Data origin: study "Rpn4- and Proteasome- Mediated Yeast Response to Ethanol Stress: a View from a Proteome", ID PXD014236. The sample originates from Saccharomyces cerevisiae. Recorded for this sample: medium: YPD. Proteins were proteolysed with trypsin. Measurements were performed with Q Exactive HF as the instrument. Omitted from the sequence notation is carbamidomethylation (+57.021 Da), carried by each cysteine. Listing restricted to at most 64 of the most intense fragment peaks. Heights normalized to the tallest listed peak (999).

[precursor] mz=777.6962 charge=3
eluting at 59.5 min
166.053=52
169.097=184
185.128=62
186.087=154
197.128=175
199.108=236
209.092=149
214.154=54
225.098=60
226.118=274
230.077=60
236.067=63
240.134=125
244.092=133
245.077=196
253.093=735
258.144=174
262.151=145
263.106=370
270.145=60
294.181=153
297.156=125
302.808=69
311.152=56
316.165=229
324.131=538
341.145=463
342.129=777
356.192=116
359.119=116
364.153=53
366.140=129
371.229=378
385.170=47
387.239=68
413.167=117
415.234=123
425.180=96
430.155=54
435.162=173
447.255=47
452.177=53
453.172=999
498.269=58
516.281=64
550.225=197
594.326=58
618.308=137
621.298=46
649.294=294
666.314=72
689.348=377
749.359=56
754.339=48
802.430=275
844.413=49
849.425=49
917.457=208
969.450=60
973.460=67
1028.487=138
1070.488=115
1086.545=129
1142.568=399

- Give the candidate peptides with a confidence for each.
  DHAEPVQPEDAPQDIANDELK
Posterior probability: 99%
Could also be: none in contention

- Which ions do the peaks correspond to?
  y5 618.308, y6 689.348, y7 802.430, y8 917.457, y10 1142.568, b2 253.093, b3 324.131, b4 453.172, b5 550.225, b6 649.294, y3-H2O 371.229, y9-NH3 1028.487, b4-H2O 435.162, a2 225.098, a4 425.180, a6 621.298, AP internal 169.097, IA internal 185.128, AN internal 186.087, PV internal 197.128, QP internal 226.118, ND internal 230.077, QD internal 244.092, ED internal 245.077, APQ internal 297.156, PQD internal 341.145, PED internal 342.129, NDE internal 359.119, PEDA internal 413.167, ANDE internal 430.155